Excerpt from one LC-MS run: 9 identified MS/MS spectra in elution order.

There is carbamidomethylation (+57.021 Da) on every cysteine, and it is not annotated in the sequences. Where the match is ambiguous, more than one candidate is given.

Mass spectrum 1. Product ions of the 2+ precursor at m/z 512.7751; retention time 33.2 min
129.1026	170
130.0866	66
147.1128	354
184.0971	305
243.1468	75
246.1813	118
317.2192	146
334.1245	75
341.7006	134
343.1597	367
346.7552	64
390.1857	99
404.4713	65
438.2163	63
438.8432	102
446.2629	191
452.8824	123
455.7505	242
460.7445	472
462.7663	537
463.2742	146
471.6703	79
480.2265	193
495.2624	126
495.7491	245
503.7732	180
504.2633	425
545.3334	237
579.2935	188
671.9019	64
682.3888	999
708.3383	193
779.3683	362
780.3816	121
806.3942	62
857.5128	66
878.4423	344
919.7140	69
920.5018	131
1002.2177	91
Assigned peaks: {"147.1128": "y1", "246.1813": "y2", "317.2192": "y3", "446.2629": "y4", "545.3334": "y5", "682.3888": "y6", "341.7006": "y6 2+", "455.7505": "y7 2+", "343.1597": "b2", "480.2265": "b3", "579.2935": "b4", "708.3383": "b5", "779.3683": "b6", "390.1857": "b6 2+", "878.4423": "b7", "129.1026": "y1-H2O", "130.0866": "y1-NH3", "503.7732": "prec-H2O 2+", "504.2633": "prec-NH3 2+"}
Candidates: {"NK[Succinyl]HVEAVK": "confident"}
Bond coverage: 7 of 7
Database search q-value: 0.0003
Precursor neutral mass: 1023.536 Da
Residues the ladder does not order: none

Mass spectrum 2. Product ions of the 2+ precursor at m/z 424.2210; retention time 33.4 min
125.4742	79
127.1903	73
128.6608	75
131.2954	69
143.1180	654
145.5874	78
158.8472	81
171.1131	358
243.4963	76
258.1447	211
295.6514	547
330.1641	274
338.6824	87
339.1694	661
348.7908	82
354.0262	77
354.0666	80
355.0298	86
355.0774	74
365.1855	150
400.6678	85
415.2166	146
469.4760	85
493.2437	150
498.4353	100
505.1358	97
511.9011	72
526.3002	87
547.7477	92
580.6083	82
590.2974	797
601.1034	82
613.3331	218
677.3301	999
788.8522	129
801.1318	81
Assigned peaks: {"365.1855": "y3", "493.2437": "y4", "590.2974": "y5", "295.6514": "y5 2+", "677.3301": "y6", "339.1694": "y6 2+", "171.1131": "b2", "258.1447": "b3", "526.3002": "y5-CH4SO", "613.3331": "y6-CH4SO", "330.1641": "y6-H2O 2+", "143.1180": "a2", "415.2166": "prec-H2O 2+"}
Candidates: {"GLSPQM[Oxidation]AK": "confident"}
Bond coverage: 4 of 7
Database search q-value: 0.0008
Precursor neutral mass: 846.427 Da
Residues the ladder does not order: G1-L2, M6-K8

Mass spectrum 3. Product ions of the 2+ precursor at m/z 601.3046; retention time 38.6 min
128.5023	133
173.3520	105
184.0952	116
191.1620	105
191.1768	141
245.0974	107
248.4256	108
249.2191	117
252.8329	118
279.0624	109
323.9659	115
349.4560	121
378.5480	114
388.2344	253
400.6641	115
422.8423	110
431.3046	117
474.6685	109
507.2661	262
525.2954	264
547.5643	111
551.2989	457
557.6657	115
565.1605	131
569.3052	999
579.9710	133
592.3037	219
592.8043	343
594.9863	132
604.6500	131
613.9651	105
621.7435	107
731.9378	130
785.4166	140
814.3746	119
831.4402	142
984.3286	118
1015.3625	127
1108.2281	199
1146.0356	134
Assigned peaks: {"388.2344": "y4", "525.2954": "y5", "785.4166": "y7", "507.2661": "y8 2+", "814.3746": "b6", "592.3037": "prec-H2O 2+"}
Candidates: {"STK[Succinyl]M[Oxidation]IHGGVR": "probable"}
Bond coverage: 4 of 9
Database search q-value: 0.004
Precursor neutral mass: 1200.595 Da
Residues the ladder does not order: S1-T2, M4-I5, G7-R10

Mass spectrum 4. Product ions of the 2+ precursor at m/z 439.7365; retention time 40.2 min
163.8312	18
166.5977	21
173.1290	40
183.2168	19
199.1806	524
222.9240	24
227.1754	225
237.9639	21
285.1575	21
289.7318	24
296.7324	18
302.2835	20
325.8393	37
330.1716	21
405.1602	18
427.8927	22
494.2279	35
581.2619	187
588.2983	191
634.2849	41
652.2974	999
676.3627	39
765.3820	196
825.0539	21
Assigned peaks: {"494.2279": "y4", "581.2619": "y5", "652.2974": "y6", "765.3820": "y7", "227.1754": "b2", "588.2983": "y6-CH4SO", "634.2849": "y6-H2O", "199.1806": "a2"}
Candidates: {"LLASAM[Oxidation]EK": "confident"}
Bond coverage: 4 of 7
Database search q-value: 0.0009
Precursor neutral mass: 877.458 Da
Residues the ladder does not order: A5-K8

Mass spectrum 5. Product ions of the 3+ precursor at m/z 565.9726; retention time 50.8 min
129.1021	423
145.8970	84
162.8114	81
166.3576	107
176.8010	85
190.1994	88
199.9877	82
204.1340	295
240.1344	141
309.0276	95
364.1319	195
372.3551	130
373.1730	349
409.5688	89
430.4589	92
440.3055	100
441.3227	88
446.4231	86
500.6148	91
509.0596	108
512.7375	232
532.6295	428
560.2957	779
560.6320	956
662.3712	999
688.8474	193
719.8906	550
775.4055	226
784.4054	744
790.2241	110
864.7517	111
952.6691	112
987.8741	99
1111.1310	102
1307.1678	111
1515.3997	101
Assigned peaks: {"204.1340": "y2", "662.3712": "y11 2+", "719.8906": "y12 2+", "784.4054": "y13 2+", "373.1730": "b3", "775.4055": "b13 2+", "129.1021": "y1-H2O", "240.1344": "b2-H2O", "688.8474": "b11-NH3 2+", "560.2957": "prec-NH3 3+", "560.6320": "prec-NH3 3+ M+1"}
Candidates: {"KEDPNRPK[Succinyl]NLTVGK": "probable"}
Bond coverage: 5 of 13
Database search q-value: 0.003
Precursor neutral mass: 1694.896 Da
Residues the ladder does not order: P4-V12

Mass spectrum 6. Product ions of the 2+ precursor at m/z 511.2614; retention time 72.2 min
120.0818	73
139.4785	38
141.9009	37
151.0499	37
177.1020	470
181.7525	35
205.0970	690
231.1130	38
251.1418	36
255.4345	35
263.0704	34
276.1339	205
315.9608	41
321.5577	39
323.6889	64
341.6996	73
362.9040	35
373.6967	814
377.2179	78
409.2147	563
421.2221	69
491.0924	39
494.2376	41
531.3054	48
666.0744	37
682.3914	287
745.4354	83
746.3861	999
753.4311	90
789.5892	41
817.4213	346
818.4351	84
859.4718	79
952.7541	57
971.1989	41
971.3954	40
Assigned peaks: {"421.2221": "y3", "746.3861": "y5", "373.6967": "y5 2+", "817.4213": "y6", "409.2147": "y6 2+", "205.0970": "b2", "276.1339": "b3", "682.3914": "y5-CH4SO", "341.6996": "y5-CH4SO 2+", "377.2179": "y6-CH4SO 2+", "177.1020": "a2", "120.0818": "Imm-F"}
Candidates: {"GFAPK[Succinyl]VM[Oxidation]R": "probable"}
Bond coverage: 3 of 7
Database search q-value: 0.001
Precursor neutral mass: 1020.508 Da
Residues the ladder does not order: G1-F2, P4-K5, V6-R8

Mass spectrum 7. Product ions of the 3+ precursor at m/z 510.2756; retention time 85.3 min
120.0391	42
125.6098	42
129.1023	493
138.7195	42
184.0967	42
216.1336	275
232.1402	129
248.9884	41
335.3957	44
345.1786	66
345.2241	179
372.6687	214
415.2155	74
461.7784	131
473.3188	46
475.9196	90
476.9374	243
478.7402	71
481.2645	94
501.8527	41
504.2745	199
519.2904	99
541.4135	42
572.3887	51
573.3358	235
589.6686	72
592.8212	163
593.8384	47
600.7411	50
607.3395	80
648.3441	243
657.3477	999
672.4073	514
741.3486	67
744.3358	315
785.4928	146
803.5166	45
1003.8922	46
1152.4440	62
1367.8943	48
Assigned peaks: {"232.1402": "y2", "345.2241": "y3", "573.3358": "y4", "672.4073": "y5", "785.4928": "y6", "461.7784": "y7 2+", "519.2904": "y8 2+", "592.8212": "y9 2+", "657.3477": "y10 2+", "481.2645": "y11 3+", "216.1336": "b2", "345.1786": "b3", "744.3358": "b6", "372.6687": "b6 2+", "478.7402": "b8 2+", "648.3441": "y10-H2O 2+", "504.2745": "prec-H2O 3+"}
Candidates: {"SKEFDHIVK[Succinyl]IGR": "confident"}
Bond coverage: 10 of 11
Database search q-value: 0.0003
Precursor neutral mass: 1527.805 Da
Residues the ladder does not order: G11-R12

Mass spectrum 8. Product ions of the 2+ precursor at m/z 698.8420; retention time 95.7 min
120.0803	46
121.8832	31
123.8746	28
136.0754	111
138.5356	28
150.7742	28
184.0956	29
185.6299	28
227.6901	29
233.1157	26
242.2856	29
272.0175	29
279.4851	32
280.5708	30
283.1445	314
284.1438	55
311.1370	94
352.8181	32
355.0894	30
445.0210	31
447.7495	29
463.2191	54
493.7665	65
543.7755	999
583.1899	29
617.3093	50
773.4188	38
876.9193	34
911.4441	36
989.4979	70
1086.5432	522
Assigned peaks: {"773.4188": "y5", "989.4979": "y7", "1086.5432": "y8", "543.7755": "y8 2+", "617.3093": "y9 2+", "311.1370": "b2", "283.1445": "a2", "120.0803": "Imm-F", "136.0754": "Imm-Y"}
Candidates: {"YFPSEEK[Succinyl]LQR": "probable"}
Bond coverage: 4 of 9
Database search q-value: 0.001
Precursor neutral mass: 1395.669 Da
Residues the ladder does not order: S4-E5, E6-R10

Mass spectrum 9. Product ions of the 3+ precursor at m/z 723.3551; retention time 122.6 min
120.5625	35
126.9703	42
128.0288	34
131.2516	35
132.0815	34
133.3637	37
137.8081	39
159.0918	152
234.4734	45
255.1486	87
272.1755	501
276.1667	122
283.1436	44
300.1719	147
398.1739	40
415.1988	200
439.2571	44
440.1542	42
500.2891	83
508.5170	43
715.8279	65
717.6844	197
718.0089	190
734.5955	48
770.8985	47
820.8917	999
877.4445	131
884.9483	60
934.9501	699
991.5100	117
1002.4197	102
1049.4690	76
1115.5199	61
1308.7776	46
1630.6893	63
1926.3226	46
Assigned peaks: {"276.1667": "y2", "1002.4197": "y8", "715.8279": "y11 2+", "877.4445": "y14 2+", "934.9501": "y15 2+", "300.1719": "b2", "415.1988": "b3", "272.1755": "a2", "717.6844": "prec-NH3 3+", "439.2571": "internal IDLP", "159.0918": "Imm-W"}
Candidates: {"WIDLPISK[Succinyl]IEEESHDTR": "probable"}
Bond coverage: 5 of 16
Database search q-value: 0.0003
Precursor neutral mass: 2167.043 Da
Residues the ladder does not order: W1-I2, L4-I6, S7-I9, E10-D15, T16-R17

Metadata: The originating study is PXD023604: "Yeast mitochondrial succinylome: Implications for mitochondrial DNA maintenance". Sample: Saccharomyces cerevisiae. Experimental condition: material: mitochondria (mitoplasts); genotype: wild type; extract: anti-succinyllysine enrichment. The proteins were cleaved with trypsin. Instrument = LTQ Orbitrap Elite; fragmentation = HCD.